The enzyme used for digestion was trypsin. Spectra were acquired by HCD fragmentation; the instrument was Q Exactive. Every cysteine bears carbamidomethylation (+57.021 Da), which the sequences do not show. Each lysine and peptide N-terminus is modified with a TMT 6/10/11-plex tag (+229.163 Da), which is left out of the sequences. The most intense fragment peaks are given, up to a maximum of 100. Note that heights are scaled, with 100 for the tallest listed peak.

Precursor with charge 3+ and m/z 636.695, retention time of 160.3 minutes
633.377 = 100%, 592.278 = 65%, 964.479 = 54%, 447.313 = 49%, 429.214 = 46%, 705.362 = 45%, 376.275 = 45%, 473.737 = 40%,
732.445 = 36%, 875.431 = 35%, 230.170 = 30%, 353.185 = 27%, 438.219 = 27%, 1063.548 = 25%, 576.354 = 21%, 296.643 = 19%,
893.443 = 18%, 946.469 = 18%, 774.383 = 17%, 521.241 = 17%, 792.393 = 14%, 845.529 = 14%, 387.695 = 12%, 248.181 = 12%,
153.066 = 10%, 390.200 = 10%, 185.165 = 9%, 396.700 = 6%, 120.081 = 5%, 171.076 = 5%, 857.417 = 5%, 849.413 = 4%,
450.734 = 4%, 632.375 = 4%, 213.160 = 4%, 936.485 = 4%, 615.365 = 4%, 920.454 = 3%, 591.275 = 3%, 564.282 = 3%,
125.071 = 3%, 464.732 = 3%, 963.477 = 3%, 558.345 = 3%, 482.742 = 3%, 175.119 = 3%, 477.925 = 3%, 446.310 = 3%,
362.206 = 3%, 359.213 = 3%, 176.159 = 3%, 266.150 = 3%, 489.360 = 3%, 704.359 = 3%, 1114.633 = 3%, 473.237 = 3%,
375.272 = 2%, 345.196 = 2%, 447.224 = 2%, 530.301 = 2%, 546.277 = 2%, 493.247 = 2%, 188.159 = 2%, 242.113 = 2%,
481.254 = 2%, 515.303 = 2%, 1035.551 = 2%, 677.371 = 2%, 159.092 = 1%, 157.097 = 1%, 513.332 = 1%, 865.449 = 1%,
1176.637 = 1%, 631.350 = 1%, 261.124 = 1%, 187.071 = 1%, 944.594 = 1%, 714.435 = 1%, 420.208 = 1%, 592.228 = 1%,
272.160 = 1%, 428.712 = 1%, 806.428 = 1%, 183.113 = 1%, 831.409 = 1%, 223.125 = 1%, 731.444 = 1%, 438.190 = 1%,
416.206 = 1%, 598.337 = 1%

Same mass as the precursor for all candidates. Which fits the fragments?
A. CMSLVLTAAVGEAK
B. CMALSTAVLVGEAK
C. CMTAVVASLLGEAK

B
Matched b and y ion counts: 8 for A, 16 for B and 7 for C.

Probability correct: 99%
Marked peaks: 376.275 y1 +K; 447.313 y2 +A; 576.354 y3 +E; 633.377 y4 +G; 732.445 y5 +V; 845.529 y6 +L; 944.594 y7 +V; 390.200 b1 +C; 521.241 b2 +M; 592.278 b3 +A; 705.362 b4 +L; 792.393 b5 +S; 893.443 b6 +T; 964.479 b7 +A; 1063.548 b8 +V; 1176.637 b9 +L; 558.345 y3-H2O; 615.365 y4-H2O; 714.435 y5-H2O; 774.383 b5-H2O; 875.431 b6-H2O; 946.469 b7-H2O; 362.206 a1; 493.247 a2; 564.282 a3; 677.371 a4; 865.449 a6; 936.485 a7; 1035.551 a8; 157.097 VG internal; 185.165 VL-CO internal; 187.071 GE internal; 213.160 VL internal; 272.160 ALS internal; 230.170 tag ion